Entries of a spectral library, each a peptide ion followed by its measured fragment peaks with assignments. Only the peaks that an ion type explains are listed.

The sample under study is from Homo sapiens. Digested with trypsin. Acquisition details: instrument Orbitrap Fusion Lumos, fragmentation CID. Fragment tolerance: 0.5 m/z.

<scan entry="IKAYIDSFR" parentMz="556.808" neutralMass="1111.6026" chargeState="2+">
<peaks>
  <p mz="175.2" rel_int="50" label="y1+"/>
  <p mz="242.1" rel_int="232" label="b2+"/>
  <p mz="313.2" rel_int="51" label="b3+"/>
  <p mz="391.2" rel_int="84" label="y3-H2O+"/>
  <p mz="409.2" rel_int="217" label="y3+"/>
  <p mz="410.2" rel_int="56" label="y3+ isotope"/>
  <p mz="476.3" rel_int="56" label="b4+"/>
  <p mz="524.2" rel_int="120" label="y4+"/>
  <p mz="637.3" rel_int="133" label="y5+"/>
  <p mz="704.3" rel_int="110" label="b6+"/>
  <p mz="705.5" rel_int="49" label="b6+ isotope"/>
  <p mz="800.4" rel_int="329" label="y6+"/>
  <p mz="801.3" rel_int="109" label="y6+ isotope"/>
  <p mz="871.4" rel_int="1000" label="y7+"/>
  <p mz="872.5" rel_int="490" label="y7+ isotope"/>
</peaks>
</scan>
Assignment confidence: 99%